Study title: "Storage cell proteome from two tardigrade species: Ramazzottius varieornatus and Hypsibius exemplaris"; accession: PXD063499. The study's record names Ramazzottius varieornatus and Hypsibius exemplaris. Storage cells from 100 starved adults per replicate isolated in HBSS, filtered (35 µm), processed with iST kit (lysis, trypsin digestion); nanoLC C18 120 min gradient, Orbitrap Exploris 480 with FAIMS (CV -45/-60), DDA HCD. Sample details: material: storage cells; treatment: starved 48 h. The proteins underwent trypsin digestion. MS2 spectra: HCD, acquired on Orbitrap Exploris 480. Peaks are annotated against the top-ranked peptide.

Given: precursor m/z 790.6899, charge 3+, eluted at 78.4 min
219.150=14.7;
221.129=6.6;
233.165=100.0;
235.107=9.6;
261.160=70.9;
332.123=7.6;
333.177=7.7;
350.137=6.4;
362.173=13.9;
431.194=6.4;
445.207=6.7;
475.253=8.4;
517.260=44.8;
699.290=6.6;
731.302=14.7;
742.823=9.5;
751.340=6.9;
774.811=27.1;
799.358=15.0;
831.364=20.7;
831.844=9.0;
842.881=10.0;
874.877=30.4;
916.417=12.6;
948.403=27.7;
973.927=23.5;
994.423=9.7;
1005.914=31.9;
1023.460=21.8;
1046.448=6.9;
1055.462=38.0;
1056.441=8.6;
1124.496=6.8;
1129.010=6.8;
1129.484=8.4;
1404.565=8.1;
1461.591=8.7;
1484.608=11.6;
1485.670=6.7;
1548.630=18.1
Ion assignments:
y(3) +GEK: 333.177
y(5) +PS: 517.260
y(7) +SM[+15.9949]: 751.340
y(9) +DQ: 994.423
y(13): 1404.565
y(14) +G: 1461.591
y(14)²⁺: 731.302
y(15) +S: 1548.630
y(15)²⁺: 774.811
y(16)²⁺ +L: 831.364
y(17)²⁺ +S: 874.877
y(18)²⁺ +F: 948.403
y(19)²⁺ +D: 1005.914
y(20)²⁺ +V: 1055.462
y(21)²⁺ +F: 1129.010
b(2) +IF: 261.160
b(4) +VD: 475.253
y(8)-H2O²⁺: 431.194
y(11)-CH4SO: 1124.496
y(16)-CH4SO²⁺: 799.358
y(17)-CH4SO²⁺: 842.881
y(19)-CH4SO²⁺: 973.927
y(20)-CH4SO²⁺: 1023.460
y(20)-H2O²⁺: 1046.448
a(2): 233.165
int(FS): 235.107
int(DFS-H2O): 332.123
int(DFS): 350.137
int(FVD): 362.173
Peptide call: IFVDFSLSGSEGHDQSM[+15.9949]PSGEK [0.99]
Molecular formula: C101H152N26O38S | Calculated mass: 2369.0482 Da | Precursor error: -0.1 ppm | Intensity explained: 86% | Species: Ramazzottius varieornatus